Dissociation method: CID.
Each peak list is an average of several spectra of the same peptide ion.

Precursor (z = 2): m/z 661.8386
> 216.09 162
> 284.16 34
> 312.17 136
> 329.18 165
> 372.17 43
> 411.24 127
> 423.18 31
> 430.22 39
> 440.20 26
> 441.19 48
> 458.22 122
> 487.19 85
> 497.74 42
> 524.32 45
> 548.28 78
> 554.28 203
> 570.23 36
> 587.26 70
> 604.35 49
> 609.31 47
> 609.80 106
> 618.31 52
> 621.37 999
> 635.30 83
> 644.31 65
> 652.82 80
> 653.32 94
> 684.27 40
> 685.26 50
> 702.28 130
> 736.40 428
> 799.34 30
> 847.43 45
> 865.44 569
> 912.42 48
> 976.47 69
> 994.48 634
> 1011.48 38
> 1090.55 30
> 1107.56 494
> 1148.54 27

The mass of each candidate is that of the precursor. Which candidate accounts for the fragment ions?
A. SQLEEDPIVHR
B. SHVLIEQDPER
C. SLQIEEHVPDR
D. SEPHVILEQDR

Candidate A.

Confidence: near certain, 99%
Annotated peaks: 621.37 is y5, 994.48 is y8, 865.44 is y7, 1107.56 is y9, 736.40 is y6, 554.28 is y9^2+, 329.18 is b3, 216.09 is b2, 312.17 is y2, 702.28 is b6, 411.24 is y3, 458.22 is b4, 609.80 is y10-NH3^2+, 653.32 is precursor-NH3^2+, 487.19 is int(LEED), 652.82 is precursor-H2O^2+, 587.26 is b5, 976.47 is y8-H2O, 618.31 is y10^2+, 685.26 is b6-NH3, 604.35 is y5-NH3, 441.19 is b4-NH3, 912.42 is b8, 609.31 is y10-H2O^2+, 524.32 is y4, 847.43 is y7-H2O, 372.17 is int(LEE), 497.74 is y8^2+, 684.27 is b6-H2O, 430.22 is a4, 1011.48 is b9, 570.23 is b5-NH3, 799.34 is b7, 1148.54 is b10, 440.20 is b4-H2O